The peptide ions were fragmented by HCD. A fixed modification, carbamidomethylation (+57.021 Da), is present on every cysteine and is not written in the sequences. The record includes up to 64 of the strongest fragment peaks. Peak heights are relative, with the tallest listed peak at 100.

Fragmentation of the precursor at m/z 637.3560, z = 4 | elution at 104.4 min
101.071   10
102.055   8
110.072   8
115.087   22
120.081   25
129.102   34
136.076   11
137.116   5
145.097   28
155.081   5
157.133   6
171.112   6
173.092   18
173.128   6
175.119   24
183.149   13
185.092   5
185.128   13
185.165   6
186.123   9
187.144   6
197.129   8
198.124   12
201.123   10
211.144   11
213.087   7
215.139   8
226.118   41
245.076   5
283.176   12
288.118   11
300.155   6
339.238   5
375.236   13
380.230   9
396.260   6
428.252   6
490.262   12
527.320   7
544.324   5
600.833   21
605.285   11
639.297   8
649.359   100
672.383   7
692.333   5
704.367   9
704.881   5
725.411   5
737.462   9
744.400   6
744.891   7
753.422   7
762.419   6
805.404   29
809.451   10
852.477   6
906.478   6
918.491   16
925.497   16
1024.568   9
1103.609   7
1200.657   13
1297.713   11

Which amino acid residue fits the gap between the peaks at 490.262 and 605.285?
With a residue mass of 115.027, aspartate (D) matches the gap of 115.023.

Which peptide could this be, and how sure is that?
TADPIKVAEVPQPPGKITVDDVTR
Estimated confidence: 0.99

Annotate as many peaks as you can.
{"101.071": "imm Q", "102.055": "imm E", "145.097": "a2+", "155.081": "b2-H2O+", "171.112": "internal VA", "173.092": "b2+", "173.128": "internal TV-CO", "175.119": "y1+", "183.149": "internal PI-CO", "185.092": "internal DP-CO", "186.123": "internal GK", "187.144": "internal IT-CO", "197.129": "internal VP", "198.124": "internal PQ-CO", "201.123": "internal TV", "211.144": "internal PI", "213.087": "internal DP", "215.139": "internal IT", "226.118": "internal PQ", "283.176": "internal PGK", "288.118": "b3+", "300.155": "internal VAE", "339.238": "internal PIK", "375.236": "y3+", "380.230": "internal PPGK", "396.260": "internal PGKI", "428.252": "internal KVAE", "490.262": "y4+", "600.833": "y11++", "605.285": "y5+", "649.359": "y12++", "704.881": "y13-NH3++", "725.411": "b7+", "805.404": "y7+", "918.491": "y8+", "925.497": "b9+", "1024.568": "b10+", "1103.609": "y10+", "1200.657": "y11+", "1297.713": "y12+"}

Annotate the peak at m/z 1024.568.
The peak at m/z 1024.568 comes from b10+, that is, the first 10 residues (TADPIKVAEV), charge 1+.

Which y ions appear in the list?
y1, y3, y4, y5, y7, y8, y10, y11 and y12.

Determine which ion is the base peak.
The ion y12++ gives the peak at m/z 649.359; it corresponds to the last 12 residues (PPGKITVDDVTR), charge 2+.